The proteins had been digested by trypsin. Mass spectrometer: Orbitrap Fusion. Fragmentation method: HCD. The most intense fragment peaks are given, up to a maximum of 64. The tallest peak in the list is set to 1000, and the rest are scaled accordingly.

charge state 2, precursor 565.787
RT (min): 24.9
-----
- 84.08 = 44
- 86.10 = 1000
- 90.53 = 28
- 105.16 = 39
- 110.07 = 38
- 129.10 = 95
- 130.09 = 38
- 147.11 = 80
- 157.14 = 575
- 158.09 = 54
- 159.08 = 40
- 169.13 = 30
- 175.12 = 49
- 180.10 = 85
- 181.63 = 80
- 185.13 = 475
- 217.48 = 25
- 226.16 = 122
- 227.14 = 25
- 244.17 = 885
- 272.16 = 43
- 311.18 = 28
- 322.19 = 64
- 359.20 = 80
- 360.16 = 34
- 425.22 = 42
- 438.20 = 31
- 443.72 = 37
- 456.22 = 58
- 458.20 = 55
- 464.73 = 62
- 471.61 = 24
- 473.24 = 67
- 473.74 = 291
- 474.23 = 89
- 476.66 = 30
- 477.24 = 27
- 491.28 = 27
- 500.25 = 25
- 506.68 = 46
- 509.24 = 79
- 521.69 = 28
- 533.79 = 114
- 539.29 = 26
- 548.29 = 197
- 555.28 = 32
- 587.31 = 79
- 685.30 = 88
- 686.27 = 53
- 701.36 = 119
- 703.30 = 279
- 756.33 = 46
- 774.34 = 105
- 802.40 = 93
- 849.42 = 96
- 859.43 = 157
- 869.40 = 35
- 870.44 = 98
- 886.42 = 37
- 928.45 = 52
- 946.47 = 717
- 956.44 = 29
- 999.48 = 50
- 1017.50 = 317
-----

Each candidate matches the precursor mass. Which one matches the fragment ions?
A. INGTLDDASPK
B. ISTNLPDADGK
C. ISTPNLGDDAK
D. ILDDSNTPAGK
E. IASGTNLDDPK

The peptide is IASGTNLDDPK (E). For the b and y ions, the match counts are 4 for A, 3 for B, 3 for C, 4 for D and 12 for E.

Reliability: 0.99
Annotation: [(84.08, "K-NH3 immonium"), (86.10, "L/I immonium"), (129.10, "y1-H2O"), (130.09, "y1-NH3"), (147.11, "y1"), (157.14, "a2"), (159.08, "internal AS"), (185.13, "b2"), (226.16, "y2-H2O"), (227.14, "y2-NH3"), (244.17, "y2"), (272.16, "b3"), (311.18, "b4-H2O"), (359.20, "y3"), (360.16, "internal SGTN"), (456.22, "y4-H2O"), (464.73, "y9-H2O 2+"), (474.23, "y4"), (500.25, "y10-H2O 2+"), (587.31, "y5"), (701.36, "y6"), (802.40, "y7"), (859.43, "y8"), (928.45, "y9-H2O"), (946.47, "y9"), (999.48, "y10-H2O"), (1017.50, "y10")]